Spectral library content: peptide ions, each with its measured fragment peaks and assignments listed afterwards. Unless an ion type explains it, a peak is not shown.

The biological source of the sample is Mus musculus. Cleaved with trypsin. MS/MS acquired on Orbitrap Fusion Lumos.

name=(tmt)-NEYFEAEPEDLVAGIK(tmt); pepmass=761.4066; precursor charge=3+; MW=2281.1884
mz=1112.508 int=964 b7
mz=983.463 int=275 b6
mz=912.432 int=666 b5
mz=783.385 int=330 b4
mz=636.319 int=517 b3
mz=617.419 int=644 y4
mz=546.382 int=870 y3
mz=473.256 int=293 b2
mz=376.276 int=921 y1
mz=342.130 int=779 int PED
mz=230.170 int=999 tag ion
mz=227.103 int=337 int EP
mz=199.108 int=225 int EP-28
mz=136.076 int=263 imm(Y)
mz=120.081 int=564 imm(F)
Probability: 0.99

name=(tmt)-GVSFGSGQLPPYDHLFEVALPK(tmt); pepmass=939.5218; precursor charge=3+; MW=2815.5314
mz=1062.578 int=406 b9
mz=1034.588 int=135 a9
mz=949.494 int=763 b8
mz=921.500 int=296 a8
mz=821.437 int=202 b7
mz=764.417 int=98 b6
mz=723.345 int=132 int PPYDHL
mz=677.381 int=145 b5
mz=657.450 int=172 y4
mz=620.361 int=105 b4
mz=610.263 int=166 int PPYDH
mz=592.366 int=89 a4
mz=586.414 int=116 y3
mz=473.329 int=999 y2
mz=473.292 int=121 b3
mz=473.203 int=388 int PPYD
mz=386.261 int=172 b2
mz=376.276 int=344 y1
mz=376.151 int=83 int PYD
mz=358.266 int=93 a2
mz=287.192 int=91 b1
mz=230.170 int=561 tag ion
mz=136.076 int=139 imm(Y)
mz=120.081 int=173 imm(F)
Probability: 0.99